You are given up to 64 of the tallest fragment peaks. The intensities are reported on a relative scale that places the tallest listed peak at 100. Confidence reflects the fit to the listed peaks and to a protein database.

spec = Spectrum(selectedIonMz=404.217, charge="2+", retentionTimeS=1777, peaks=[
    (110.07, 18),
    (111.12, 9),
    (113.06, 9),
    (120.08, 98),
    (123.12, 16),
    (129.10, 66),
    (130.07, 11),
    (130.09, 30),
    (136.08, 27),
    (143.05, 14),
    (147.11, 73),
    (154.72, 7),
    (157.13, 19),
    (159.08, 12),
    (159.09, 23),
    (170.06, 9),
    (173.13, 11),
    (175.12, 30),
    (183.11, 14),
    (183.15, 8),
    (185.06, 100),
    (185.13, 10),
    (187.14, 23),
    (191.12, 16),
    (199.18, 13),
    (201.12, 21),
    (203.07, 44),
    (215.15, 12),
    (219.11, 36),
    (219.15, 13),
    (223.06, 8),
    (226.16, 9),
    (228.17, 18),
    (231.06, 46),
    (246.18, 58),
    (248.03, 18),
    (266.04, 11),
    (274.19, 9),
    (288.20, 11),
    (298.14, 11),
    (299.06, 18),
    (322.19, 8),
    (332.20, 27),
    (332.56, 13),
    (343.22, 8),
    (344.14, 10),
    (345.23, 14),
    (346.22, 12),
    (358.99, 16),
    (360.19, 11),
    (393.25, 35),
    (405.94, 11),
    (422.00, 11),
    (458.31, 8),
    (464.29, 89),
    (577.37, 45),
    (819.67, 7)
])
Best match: DDIAFVK
Assignment confidence: high
Could also be: none
Intensity explained: 48%
Bonds covered: 5 of 6
Neutral mass: 806.419 Da
Order taken from the database: none
Annotated peaks: 147.11 = y1; 246.18 = y2; 393.25 = y3; 464.29 = y4; 577.37 = y5; 231.06 = b2; 344.14 = b3; 129.10 = y1-H2O; 130.09 = y1-NH3; 228.17 = y2-H2O; 203.07 = a2; 332.20 = int. IAF; 120.08 = imm. F

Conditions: The digest was prepared with trypsin. The instrument was Q Exactive, and the fragmentation method was HCD.